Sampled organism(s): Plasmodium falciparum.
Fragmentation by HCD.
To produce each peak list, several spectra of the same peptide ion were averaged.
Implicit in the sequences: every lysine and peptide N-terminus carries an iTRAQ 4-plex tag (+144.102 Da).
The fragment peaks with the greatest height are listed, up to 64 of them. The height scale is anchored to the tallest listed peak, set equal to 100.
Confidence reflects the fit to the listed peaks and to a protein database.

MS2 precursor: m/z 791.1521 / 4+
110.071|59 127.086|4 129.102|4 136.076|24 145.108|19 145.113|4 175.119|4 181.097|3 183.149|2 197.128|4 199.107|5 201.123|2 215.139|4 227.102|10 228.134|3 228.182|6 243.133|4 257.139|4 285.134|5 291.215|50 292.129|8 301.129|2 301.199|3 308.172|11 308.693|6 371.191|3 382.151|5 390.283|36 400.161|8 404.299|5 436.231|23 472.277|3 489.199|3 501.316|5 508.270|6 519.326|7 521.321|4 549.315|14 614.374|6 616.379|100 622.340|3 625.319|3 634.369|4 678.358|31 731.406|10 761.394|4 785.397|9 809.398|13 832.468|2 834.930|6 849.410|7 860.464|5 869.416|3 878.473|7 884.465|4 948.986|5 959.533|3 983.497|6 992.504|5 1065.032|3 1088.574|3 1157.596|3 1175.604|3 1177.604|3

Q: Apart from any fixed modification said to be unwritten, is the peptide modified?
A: No, none to report.

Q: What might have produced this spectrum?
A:
1. YQIEMPEFDKVVESYHFDPEVK (prob. 0.99)

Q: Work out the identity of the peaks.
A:
110.07  imm. H
136.08  imm. Y
145.11  whole tag
199.11  int(PE-28)
215.14  int(IE-28)
227.10  int(PE)
243.13  int(IE)
257.14  int(HF-28)
285.13  int(HF)
291.22  y1
301.13  int(YH)
308.17  b1
308.69  y4^2
371.19  int(QIE)
390.28  y2
400.16  int(HFD)
436.23  b2
489.20  int(PEFD)
501.32  y3-18
508.27  y7^2
519.33  y3
521.32  a3
549.32  b3
616.38  y4
622.34  y13^3
634.37  int(FDKV)
678.36  b4
731.41  y5
761.39  int(PEFDK)
785.40  b10^2
809.40  b5
834.93  b11^2
849.41  b18^3
860.46  y6-18
878.47  y6
884.47  b12^2
948.99  b13^2
983.50  b14-18^2
992.50  b14^2
1065.03  b15-18^2

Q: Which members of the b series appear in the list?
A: b1, b2, b3, b4, b5, b10, b11, b12, b13, b14 and b18.

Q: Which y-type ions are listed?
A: y1, y2, y3, y4, y5, y6, y7 and y13.

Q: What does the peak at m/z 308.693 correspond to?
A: At m/z 308.693 the ion is y4^2, which denotes the last 4 residues (PEVK), charge 2+.